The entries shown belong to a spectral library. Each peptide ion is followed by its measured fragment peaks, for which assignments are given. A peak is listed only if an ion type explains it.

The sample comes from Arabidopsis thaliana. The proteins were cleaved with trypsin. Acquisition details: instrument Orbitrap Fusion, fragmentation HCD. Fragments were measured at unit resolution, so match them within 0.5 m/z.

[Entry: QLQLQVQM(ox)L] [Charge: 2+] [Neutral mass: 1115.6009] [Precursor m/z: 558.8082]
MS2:
225.00: 0.252 "b2-NH3"
242.07: 0.453 "b2"
261.04: 0.170 "y2-H2O"
279.05: 0.707 "y2"
353.07: 1.000 "b3-NH3"
370.23: 0.557 "b3"
389.11: 0.507 "y3-H2O"
406.96: 0.291 "y3"
483.14: 0.299 "b4"
593.35: 0.210 "b5-H2O"
611.18: 0.355 "b5"
END
Match probability: 0.99